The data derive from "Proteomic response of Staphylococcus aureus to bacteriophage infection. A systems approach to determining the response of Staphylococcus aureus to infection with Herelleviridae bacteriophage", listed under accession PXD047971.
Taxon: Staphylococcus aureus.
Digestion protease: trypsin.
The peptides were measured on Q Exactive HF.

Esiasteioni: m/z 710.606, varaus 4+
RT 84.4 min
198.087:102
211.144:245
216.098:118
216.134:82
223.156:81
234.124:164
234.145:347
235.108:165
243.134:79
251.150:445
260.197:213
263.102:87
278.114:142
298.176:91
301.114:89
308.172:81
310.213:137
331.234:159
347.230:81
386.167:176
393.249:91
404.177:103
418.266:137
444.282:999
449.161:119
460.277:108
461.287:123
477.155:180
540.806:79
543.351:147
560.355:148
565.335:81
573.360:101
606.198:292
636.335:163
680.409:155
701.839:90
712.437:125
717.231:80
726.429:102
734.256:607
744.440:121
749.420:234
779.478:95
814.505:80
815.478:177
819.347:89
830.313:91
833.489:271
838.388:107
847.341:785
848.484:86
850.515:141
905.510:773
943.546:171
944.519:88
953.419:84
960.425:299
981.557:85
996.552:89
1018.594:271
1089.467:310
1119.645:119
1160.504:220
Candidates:
1. LHPLVTTAYNADFDGDQMAVHVPLSK, probability 99%
Chemical formula: C127H195N33O39S; Backbone bonds with an ion: 13 of 25; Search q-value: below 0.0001
Ion assignments: 216.13 = y2-H2O; 223.16 = a2; 234.15 = y2; 251.15 = b2; 298.18 = internal PLS; 301.11 = internal NAD; 308.17 = internal AVH; 310.21 = internal PLV; 347.23 = y3; 444.28 = y4; 461.29 = b4; 543.35 = y5; 560.36 = b5; 680.41 = y6; 744.44 = b7-H2O; 779.48 = y7; 815.48 = b8-H2O; 833.49 = b8; 850.52 = y8; 981.56 = y9; 996.55 = b9